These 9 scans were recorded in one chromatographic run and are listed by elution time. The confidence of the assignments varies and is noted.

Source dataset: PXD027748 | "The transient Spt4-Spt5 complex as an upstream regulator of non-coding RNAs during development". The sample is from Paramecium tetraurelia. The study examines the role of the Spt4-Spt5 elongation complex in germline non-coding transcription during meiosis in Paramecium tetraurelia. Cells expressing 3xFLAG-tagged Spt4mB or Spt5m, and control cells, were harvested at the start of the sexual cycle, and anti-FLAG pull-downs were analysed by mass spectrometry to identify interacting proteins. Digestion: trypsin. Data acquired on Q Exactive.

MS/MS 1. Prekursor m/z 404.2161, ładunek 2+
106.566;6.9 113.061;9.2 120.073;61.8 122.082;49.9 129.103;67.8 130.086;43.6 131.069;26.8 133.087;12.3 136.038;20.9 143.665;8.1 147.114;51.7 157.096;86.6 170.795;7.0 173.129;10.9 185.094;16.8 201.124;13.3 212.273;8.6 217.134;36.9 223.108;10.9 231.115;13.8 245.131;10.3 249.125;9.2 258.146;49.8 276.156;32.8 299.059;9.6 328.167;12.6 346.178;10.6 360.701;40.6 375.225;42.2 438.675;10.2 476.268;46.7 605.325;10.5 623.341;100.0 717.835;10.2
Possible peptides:
#1 SPFTVEK | very strong, 99%
PTMs: none; Molecular formula: C37H58N8O12; Neutral mass: 806.418 Da; Residues whose order the peaks leave open: none
Peaks accounted for:
y1-18: 129.103
y1-17: 130.086
y1: 147.114
a2: 157.096
int. TV-28: 173.129
b2: 185.094
int. TV: 201.124
int. PF-28: 217.134
int. FT-18: 231.115
int. PF: 245.131
int. FT: 249.125
y2-18: 258.146
y2: 276.156
int. PFT-18: 328.167
int. PFT: 346.178
y6(2+): 360.701
y3: 375.225
y4: 476.268
y5-18: 605.325
y5: 623.341

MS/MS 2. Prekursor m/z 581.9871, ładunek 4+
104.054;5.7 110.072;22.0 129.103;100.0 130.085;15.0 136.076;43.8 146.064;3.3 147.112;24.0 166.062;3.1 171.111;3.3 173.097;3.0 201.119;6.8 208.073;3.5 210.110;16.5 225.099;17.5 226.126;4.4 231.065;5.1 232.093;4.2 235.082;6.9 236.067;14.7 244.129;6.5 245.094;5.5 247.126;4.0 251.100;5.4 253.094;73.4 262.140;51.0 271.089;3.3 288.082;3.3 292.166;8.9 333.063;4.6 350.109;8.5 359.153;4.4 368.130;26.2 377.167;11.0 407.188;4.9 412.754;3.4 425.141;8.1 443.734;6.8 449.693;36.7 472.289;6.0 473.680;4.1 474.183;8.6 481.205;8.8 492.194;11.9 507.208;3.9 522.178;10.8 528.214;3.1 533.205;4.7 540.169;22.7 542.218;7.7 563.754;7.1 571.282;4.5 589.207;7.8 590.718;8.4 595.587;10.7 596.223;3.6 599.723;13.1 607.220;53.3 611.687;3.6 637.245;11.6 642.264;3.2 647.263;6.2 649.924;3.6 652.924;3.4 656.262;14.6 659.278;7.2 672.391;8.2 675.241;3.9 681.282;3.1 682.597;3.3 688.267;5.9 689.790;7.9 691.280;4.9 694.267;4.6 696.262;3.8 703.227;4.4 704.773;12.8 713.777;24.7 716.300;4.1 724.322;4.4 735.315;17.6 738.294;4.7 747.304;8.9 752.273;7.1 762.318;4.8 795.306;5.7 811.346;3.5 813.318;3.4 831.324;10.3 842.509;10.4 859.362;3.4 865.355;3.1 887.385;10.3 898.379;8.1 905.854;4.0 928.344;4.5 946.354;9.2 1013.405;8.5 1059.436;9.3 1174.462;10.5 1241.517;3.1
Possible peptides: unassigned
Neutral mass: 2323.919 Da

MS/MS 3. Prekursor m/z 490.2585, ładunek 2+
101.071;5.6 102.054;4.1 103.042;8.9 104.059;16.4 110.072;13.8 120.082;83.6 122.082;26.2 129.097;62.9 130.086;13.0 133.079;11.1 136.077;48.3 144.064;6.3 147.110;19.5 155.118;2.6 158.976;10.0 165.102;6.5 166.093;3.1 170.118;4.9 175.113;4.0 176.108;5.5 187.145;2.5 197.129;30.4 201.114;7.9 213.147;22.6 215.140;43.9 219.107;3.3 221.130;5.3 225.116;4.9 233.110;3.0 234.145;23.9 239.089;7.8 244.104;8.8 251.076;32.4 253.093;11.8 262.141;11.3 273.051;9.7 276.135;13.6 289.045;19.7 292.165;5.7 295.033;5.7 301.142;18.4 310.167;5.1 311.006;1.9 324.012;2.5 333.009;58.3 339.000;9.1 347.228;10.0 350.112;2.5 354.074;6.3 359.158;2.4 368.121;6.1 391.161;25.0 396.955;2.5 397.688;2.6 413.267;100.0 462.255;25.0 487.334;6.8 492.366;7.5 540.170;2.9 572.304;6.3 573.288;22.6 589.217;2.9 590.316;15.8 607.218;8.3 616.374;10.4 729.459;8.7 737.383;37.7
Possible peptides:
#1 EIFQDISK | strong, 95%
PTMs: none; Molecular formula: C44H70N10O15; Protein match: TRAFD1/XAF1 zinc finger domain-containing protein (GSPATT00026979001, A0EH64); Organism: Paramecium tetraurelia; Neutral mass: 978.502 Da; Residues whose order the peaks leave open: E1-I2
Peaks accounted for:
Q immonium: 101.071
a1: 102.054
F immonium: 120.082
y1-17: 130.086
y1: 147.110
a2: 215.140
y2: 234.145
y3: 347.228
int. FQD: 391.161
y4: 462.255
y5-18: 572.304
y5-17: 573.288
y5: 590.316
y6: 737.383

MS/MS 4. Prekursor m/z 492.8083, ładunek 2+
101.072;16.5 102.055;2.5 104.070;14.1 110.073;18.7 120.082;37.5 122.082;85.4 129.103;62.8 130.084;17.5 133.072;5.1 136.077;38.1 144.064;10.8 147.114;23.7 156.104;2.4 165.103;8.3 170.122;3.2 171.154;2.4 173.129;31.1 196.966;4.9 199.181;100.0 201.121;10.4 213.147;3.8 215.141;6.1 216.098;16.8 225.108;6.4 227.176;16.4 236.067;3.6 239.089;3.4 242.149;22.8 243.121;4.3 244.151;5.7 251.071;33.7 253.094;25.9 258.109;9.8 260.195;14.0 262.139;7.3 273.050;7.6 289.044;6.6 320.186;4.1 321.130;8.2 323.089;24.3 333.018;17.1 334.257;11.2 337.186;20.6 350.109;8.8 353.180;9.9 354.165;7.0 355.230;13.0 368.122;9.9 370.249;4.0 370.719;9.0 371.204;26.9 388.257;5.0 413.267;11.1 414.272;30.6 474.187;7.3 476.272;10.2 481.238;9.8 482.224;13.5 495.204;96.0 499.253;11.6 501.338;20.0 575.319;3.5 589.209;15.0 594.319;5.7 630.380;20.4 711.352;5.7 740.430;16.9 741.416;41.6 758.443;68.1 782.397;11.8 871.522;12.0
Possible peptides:
#1 LIQELQIK | very strong, 99%
PTMs: none; Molecular formula: C45H81N11O13; Neutral mass: 983.602 Da; Residues whose order the peaks leave open: none
Peaks accounted for:
Q immonium: 101.072
E immonium: 102.055
y1-18: 129.103
y1-17: 130.084
y1: 147.114
a2: 199.181
b2: 227.176
y2: 260.195
b3: 355.230
y6-18(2+): 370.719
y6-17(2+): 371.204
y3: 388.257
int. QELQ: 499.253
y4: 501.338
y5: 630.380
y6-18: 740.430
y6-17: 741.416
y6: 758.443
y7: 871.522

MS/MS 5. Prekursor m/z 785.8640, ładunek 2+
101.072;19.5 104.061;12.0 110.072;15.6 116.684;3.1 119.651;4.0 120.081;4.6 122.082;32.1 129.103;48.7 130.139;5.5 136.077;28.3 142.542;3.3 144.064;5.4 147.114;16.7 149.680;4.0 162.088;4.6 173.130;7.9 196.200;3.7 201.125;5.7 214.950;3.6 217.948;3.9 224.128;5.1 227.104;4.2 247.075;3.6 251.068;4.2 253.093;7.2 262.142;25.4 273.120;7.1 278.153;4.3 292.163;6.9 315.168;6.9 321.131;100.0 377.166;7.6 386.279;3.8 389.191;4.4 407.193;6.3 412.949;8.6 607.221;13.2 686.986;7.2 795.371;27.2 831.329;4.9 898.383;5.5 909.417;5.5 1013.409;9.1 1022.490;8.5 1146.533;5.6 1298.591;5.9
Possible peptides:
#1 SGQFEINPEYQMK | strong, 95%
PTMs: none; Molecular formula: C69H103N17O23S; Neutral mass: 1569.713 Da; Residues whose order the peaks leave open: S1-Q3, F4-E5, P8-Q11
Peaks accounted for:
Q immonium: 101.072
F immonium: 120.081
y1-18: 129.103
Y immonium: 136.077
y1: 147.114
b3: 273.120
y2: 278.153
y3-17: 389.191
y6: 795.371
y7: 909.417
y8: 1022.490
y10: 1298.591

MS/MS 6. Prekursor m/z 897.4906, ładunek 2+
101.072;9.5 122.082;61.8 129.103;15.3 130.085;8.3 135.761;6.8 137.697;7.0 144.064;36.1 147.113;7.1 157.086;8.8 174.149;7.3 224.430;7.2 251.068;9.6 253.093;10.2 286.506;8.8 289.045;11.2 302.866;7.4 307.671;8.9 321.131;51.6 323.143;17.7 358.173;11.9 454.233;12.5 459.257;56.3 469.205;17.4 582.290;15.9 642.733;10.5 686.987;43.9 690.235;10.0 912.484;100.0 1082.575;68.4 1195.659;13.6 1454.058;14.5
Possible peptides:
#1 QTQQLIGLPVEQPSQK | strong, 90%
PTMs: none; Molecular formula: C78H132N22O26; Protein match: Uncharacterized protein (GSPATT00013301001, A0D468); Organism: Paramecium tetraurelia; Neutral mass: 1792.967 Da; Residues whose order the peaks leave open: Q1-Q3, Q4-L5, G7-L8, P9-Q12, P13-Q15
Peaks accounted for:
a1: 101.072
y1-18: 129.103
y1-17: 130.085
y1: 147.113
b3: 358.173
int. PVEQ: 454.233
y4: 459.257
b4-17: 469.205
b5-17: 582.290
y8: 912.484
y10: 1082.575
y11: 1195.659

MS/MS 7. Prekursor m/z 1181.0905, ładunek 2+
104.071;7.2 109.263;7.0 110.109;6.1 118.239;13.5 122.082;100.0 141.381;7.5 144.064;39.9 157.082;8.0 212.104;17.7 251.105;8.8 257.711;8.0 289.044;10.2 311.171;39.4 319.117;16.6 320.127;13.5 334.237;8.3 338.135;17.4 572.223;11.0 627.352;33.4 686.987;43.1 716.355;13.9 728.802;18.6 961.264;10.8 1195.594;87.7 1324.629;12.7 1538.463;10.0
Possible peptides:
#1 SYSIPNVYLEPDQVEPQLNR | strong, 90%
PTMs: none; Molecular formula: C105H161N27O35; Protein match: Ribosomal protein S16 (GSPATT00004608001, A0BD97); Organism: Paramecium tetraurelia; Neutral mass: 2360.166 Da; Residues whose order the peaks leave open: S1-Y2, I4-L9, P11-E15, P16-R20
Peaks accounted for:
b2: 251.105
int. PNV: 311.171
b3-18: 320.127
b3: 338.135
y5: 627.352
int. PNVYLE: 716.355
y10: 1195.594
y11: 1324.629

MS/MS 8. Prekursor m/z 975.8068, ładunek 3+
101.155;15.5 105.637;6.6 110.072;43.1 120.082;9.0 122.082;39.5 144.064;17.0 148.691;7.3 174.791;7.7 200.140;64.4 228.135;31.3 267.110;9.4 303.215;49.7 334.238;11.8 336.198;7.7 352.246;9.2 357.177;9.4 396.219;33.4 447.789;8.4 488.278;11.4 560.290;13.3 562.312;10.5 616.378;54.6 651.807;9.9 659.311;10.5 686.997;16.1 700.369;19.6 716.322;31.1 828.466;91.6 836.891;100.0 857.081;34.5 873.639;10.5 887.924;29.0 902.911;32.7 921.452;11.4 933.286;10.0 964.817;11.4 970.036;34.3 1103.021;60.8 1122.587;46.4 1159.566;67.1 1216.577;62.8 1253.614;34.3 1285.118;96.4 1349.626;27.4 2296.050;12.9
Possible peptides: not identified
Neutral mass: 2924.399 Da

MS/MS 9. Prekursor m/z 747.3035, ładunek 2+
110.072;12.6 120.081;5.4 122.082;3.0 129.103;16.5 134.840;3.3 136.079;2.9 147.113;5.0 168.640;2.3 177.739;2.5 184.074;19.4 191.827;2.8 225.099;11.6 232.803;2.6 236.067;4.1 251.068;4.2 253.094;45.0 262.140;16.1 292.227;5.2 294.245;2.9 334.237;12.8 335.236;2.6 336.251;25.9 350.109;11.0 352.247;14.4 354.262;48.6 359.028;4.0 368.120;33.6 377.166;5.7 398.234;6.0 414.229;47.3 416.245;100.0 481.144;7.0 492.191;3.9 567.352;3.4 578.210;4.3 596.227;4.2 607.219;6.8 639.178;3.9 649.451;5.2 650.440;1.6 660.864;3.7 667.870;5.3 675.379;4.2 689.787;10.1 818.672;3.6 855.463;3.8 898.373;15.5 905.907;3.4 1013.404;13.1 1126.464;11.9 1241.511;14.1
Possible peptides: unidentified
Neutral mass: 1492.592 Da